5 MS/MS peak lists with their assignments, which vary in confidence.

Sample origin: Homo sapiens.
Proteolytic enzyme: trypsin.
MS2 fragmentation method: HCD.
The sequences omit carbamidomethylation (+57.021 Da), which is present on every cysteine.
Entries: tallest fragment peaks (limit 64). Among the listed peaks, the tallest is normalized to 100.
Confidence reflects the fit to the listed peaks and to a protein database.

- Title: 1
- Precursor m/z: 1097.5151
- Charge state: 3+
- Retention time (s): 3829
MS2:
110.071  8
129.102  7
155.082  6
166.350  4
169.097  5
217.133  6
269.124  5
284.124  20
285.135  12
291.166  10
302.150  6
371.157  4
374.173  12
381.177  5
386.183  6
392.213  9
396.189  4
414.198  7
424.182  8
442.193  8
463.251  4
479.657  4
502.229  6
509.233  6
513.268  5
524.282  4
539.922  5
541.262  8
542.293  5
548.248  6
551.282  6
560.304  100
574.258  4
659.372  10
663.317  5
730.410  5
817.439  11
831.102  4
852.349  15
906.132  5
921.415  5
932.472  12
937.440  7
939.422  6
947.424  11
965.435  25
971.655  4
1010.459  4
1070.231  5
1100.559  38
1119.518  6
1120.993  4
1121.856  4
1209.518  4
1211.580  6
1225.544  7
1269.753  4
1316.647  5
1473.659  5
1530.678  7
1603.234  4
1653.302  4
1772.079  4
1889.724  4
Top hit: FHTSTYDLPGPEGAGPFEASQPADSAVPATSGK picked at isotope +1
Estimated probability: 0.90
Lower-ranked matches: none close
Fragment annotation: 291.166 = y3 +SGK; 392.213 = y4 +T; 463.251 = y5 +A; 560.304 = y6 +P; 659.372 = y7 +V; 730.410 = y8 +A; 817.439 = y9 +S; 932.472 = y10 +D; 1100.559 = y12 +PA; 285.135 = b2 +FH; 386.183 = b3 +T; 574.258 = b5 +ST; 852.349 = b7 +YD; 965.435 = b8 +L; 1119.518 = b10 +PG; 1473.659 = b14; 1530.678 = b15 +G; 129.102 = y1-H2O; 542.293 = y6-H2O; 1211.580 = y13-NH3; 947.424 = b8-H2O; 937.440 = a8; 155.082 = int PG; 169.097 = int PA; 284.124 = int GPE; 302.150 = int GPF; 371.157 = int PADS; 374.173 = int PFE; 381.177 = int PGPE; 414.198 = int PATSG; 442.193 = int PADSA; 509.233 = int PGPEGA; 541.262 = int PADSAV; 110.071 = H immonium

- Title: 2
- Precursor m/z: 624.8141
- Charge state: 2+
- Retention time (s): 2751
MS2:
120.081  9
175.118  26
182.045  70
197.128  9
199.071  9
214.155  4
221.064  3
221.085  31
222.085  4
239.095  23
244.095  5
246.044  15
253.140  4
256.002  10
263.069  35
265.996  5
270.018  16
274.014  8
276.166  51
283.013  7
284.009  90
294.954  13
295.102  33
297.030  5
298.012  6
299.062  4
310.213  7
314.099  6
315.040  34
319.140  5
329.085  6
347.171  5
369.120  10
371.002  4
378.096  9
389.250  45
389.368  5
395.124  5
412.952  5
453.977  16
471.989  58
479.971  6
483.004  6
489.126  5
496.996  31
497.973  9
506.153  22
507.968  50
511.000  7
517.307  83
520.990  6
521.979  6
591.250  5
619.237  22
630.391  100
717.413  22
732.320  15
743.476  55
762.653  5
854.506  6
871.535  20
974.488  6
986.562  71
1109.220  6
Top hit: DM[Oxidation]DQLLQLTR
Estimated probability: 0.99
Lower-ranked matches: none close
Fragment annotation: 175.118 = y1 +R; 276.166 = y2 +T; 389.250 = y3 +L; 517.307 = y4 +Q; 630.391 = y5 +L; 743.476 = y6 +L; 871.535 = y7 +Q; 986.562 = y8 +D; 263.069 = b2 +DM[Oxidation]; 378.096 = b3 +D; 506.153 = b4 +Q; 619.237 = b5 +L; 732.320 = b6 +L; 854.506 = y7-NH3; 199.071 = b2-CH4SO; 314.099 = b3-CH4SO; 489.126 = b4-NH3

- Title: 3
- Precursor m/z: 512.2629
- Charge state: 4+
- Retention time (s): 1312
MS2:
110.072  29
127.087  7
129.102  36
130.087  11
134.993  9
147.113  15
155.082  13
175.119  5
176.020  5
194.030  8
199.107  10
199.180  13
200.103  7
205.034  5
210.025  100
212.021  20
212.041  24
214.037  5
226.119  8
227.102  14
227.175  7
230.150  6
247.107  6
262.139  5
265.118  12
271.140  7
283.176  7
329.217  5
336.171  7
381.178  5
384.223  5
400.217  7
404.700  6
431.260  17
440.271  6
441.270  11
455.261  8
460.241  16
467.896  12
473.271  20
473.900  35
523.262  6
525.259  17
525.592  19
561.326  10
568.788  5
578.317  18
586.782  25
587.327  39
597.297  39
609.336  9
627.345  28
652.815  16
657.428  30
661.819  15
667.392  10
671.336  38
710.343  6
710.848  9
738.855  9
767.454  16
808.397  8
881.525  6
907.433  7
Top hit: TKATAPGPEGGGTLHPNPTDK
Estimated probability: 0.99
Lower-ranked matches: none close
Fragment annotation: 147.113 = y1 +K; 262.139 = y2 +D; 460.241 = y4 +PT; 671.336 = y6 +PN; 336.171 = y6++; 808.397 = y7 +H; 404.700 = y7++; 568.788 = y11++; 597.297 = y12++ +G; 661.819 = y13++ +E; 710.343 = y14++ +P; 473.900 = y14+++; 738.855 = y15++ +G; 525.259 = y16+++ +P; 230.150 = b2 +TK; 473.271 = b5 +ATA; 627.345 = b7 +PG; 129.102 = y1-H2O; 130.087 = y1-NH3; 652.815 = y13-H2O++; 283.176 = b3-H2O; 384.223 = b4-H2O; 455.261 = b5-H2O; 609.336 = b7-H2O; 226.119 = int APG; 381.178 = int PGPE; 110.072 = H immonium; 525.592 = y16+++ 13C; 710.848 = y14++ 13C

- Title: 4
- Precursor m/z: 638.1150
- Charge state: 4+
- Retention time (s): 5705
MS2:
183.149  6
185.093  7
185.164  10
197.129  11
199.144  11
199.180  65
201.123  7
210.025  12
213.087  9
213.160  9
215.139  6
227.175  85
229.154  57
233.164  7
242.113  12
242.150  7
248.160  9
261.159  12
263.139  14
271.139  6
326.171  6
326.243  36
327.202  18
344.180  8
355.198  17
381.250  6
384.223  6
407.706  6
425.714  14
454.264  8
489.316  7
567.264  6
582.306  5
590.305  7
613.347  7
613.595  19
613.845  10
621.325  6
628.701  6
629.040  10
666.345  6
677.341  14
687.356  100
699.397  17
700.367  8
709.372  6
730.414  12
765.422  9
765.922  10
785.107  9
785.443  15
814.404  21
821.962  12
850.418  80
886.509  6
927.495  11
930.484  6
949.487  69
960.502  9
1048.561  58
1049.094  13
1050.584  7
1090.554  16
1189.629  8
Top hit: VPSGLPDLKLLQVVYLHSNN[Deamidated]ITK
Estimated probability: 0.50
Lower-ranked matches: VPSGLPDLKLLQVVYLHSN[Deamidated]NITK, 0.45
Same sequence; the site is what is uncertain.
Fragment annotation (best match): 248.160 = y2 +TK; 677.341 = y6; 814.404 = y7 +H; 407.706 = y7++; 927.495 = y8 +L; 1090.554 = y9 +Y; 1189.629 = y10 +V; 765.422 = y13++ +LQV; 821.962 = y14++ +L; 628.701 = y16+++ +LK; 699.397 = y18+++ +PD; 785.107 = y21+++ +SGL; 613.347 = y22++++ +P; 197.129 = b2 +VP; 454.264 = b5 +SGL; 666.345 = b7 +PD; 700.367 = y12-NH3++; 613.595 = y22++++ 13C; 613.845 = y22++++ 13C2; 629.040 = y16+++ 13C; 765.922 = y13++ 13C; 785.443 = y21+++ 13C

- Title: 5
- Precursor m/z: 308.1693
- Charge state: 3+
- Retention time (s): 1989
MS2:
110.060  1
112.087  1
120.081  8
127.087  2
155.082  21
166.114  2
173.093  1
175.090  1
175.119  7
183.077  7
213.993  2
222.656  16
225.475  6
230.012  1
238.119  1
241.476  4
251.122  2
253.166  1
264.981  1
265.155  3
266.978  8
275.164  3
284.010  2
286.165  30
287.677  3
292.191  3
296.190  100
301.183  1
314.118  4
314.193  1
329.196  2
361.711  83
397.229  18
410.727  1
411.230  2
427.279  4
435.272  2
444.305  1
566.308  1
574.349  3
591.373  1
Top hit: EAMFLRR
Estimated probability: 0.99
Lower-ranked matches: none close
Fragment annotation: 175.119 = y1 +R; 166.114 = y2++ +R; 444.305 = y3 +L; 222.656 = y3++; 591.373 = y4 +F; 296.190 = y4++; 361.711 = y5++ +M; 241.476 = y5+++; 397.229 = y6++ +A; 265.155 = y6+++; 314.193 = y2-NH3; 427.279 = y3-NH3; 574.349 = y4-NH3; 287.677 = y4-NH3++; 183.077 = b2-H2O; 314.118 = b3-H2O; 173.093 = a2; 112.087 = R-NH3 immonium; 120.081 = F immonium